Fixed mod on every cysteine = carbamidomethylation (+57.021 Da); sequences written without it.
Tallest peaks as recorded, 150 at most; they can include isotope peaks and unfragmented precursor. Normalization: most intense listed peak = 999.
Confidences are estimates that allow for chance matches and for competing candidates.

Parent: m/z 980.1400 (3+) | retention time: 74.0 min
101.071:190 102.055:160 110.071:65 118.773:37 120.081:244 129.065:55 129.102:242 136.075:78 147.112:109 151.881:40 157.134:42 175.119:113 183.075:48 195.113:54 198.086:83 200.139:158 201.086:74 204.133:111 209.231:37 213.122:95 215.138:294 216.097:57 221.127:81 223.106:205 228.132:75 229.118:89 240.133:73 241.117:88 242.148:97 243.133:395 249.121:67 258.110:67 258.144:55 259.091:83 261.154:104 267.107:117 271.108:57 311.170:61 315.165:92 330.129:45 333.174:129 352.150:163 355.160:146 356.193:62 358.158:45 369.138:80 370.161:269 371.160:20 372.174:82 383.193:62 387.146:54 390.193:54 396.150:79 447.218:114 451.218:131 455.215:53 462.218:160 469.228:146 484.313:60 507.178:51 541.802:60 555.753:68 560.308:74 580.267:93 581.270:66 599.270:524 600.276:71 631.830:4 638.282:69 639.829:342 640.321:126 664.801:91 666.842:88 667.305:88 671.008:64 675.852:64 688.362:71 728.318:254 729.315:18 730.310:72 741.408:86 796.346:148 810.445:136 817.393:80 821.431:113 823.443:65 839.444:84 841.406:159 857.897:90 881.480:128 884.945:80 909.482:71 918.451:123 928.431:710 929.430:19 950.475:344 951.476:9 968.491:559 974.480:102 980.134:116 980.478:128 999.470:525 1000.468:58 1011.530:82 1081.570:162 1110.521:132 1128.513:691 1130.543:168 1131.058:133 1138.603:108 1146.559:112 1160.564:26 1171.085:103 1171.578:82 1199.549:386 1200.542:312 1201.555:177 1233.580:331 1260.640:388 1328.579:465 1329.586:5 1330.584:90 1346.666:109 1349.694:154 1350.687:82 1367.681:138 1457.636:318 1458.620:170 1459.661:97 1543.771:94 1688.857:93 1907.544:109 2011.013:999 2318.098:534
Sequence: [Formyl]-QLEAEKLELQSALEEAEASLEHEEGK (less likely); or QLEAEK[Formyl]LELQSALEEAEASLEHEEGK (less likely)
The fragments leave the site open.
Precursor neutral mass: 2937.398 Da
Annotated peaks (best match): 147.112 y1, 204.133 y2, 333.174 y3, 462.218 y4, 728.318 y6, 841.406 y7, 928.431 y8, 999.470 y9, 1128.513 y10, 1199.549 y11, 1328.579 y12, 664.801 y12++, 1457.636 y13, 599.270 b5, 129.102 y1-H2O, 315.165 y3-H2O, 555.753 y10-H2O++, 640.321 b11-H2O++, 675.852 b12-H2O++, 129.065 a1, 242.148 a2, 980.134 parent+++, 330.129 int(EAE), 372.174 int(LEE), 396.150 int(EHE), 484.313 int(KLEL), 101.071 imm. Q, 102.055 imm. E, 110.071 imm. H, 600.276 b5 isotope, 929.430 y8 isotope, 1000.468 y9 isotope, 1200.542 y11 isotope, 1201.555 y11 2nd isotope, 1329.586 y12 isotope

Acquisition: In terms of species, the sample is from Mus musculus. Sample details: material: heart. enzyme=trypsin. Spectra were acquired on Q Exactive.